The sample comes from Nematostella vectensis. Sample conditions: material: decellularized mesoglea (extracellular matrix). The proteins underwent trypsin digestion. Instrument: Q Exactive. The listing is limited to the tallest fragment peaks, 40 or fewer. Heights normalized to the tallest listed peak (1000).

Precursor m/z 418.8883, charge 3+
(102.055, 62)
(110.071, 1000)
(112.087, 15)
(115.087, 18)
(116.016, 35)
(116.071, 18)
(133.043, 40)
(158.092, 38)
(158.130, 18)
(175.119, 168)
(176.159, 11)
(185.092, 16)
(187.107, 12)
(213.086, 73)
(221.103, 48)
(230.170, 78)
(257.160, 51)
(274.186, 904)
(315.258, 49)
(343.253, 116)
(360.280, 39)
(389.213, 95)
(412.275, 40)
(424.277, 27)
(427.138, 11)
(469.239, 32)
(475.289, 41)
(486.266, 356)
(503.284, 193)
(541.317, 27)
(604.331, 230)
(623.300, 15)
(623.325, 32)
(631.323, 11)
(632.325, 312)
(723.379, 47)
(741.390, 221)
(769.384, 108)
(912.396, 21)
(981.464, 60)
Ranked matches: {"[+229.1629]-IC[+57.0215]EHPDVR": "99%"}
Mods: a TMT 6/10/11-plex tag on the N-terminus and carbamidomethylation on C2
Molecular formula: C50[13C]4H88N15[15N]O16S
Error: +3.3 ppm
Matched intensity: 92%
From protein: 10-formyltetrahydrofolate dehydrogenase (NEMVEDRAFT_v1g200699, A7RQR3)
Taxon: Nematostella vectensis
Explained peaks:
(102.055, 62) Imm-E
(110.071, 1000) Imm-H
(112.087, 15) Imm-R-NH3
(115.087, 18) unassigned
(116.016, 35) unassigned
(116.071, 18) unassigned
(133.043, 40) Imm-C(cam)
(158.092, 38) y1-NH3
(158.130, 18) unassigned
(175.119, 168) y1
(176.159, 11) unassigned
(185.092, 16) int. PD-CO
(187.107, 12) unassigned
(213.086, 73) int. PD
(221.103, 48) unassigned
(230.170, 78) whole tag
(257.160, 51) y2-NH3
(274.186, 904) y2
(315.258, 49) a1
(343.253, 116) b1
(360.280, 39) unassigned
(389.213, 95) y3
(412.275, 40) unassigned
(424.277, 27) unassigned
(427.138, 11) int. C[+57.0215]EH
(469.239, 32) y4-NH3
(475.289, 41) a2
(486.266, 356) y4
(503.284, 193) b2
(541.317, 27) unassigned
(604.331, 230) a3
(623.300, 15) unassigned
(623.325, 32) y5
(631.323, 11) unassigned
(632.325, 312) b3
(723.379, 47) unassigned
(741.390, 221) a4
(769.384, 108) b4
(912.396, 21) y7
(981.464, 60) b6